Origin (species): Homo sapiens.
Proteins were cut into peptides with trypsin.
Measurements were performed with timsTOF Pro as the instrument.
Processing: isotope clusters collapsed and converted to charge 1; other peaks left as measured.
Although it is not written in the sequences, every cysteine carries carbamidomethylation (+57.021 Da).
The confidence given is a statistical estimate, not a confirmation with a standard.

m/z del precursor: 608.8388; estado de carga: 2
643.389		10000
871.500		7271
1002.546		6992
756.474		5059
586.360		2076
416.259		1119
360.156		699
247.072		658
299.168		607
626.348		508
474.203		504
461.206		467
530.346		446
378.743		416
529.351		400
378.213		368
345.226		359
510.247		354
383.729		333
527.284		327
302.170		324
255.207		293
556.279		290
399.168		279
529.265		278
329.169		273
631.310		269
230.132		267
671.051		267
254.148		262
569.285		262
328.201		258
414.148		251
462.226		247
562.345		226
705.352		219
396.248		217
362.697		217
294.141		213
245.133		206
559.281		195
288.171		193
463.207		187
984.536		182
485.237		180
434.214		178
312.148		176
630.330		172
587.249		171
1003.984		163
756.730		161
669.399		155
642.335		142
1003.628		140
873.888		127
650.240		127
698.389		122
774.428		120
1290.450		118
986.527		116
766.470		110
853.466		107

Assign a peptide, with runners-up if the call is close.
TLMN[Deamidated]LGGLAVAR
Assignment confidence: near certain, 99%

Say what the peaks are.
245.13: int(LM); 328.20: y3-NH3; 345.23: y3; 378.74: y8 2+; 416.26: y4; 461.21: b4; 529.35: y5; 556.28: b5-H2O; 586.36: y6; 631.31: b6; 643.39: y7; 756.47: y8; 871.50: y9; 1002.55: y10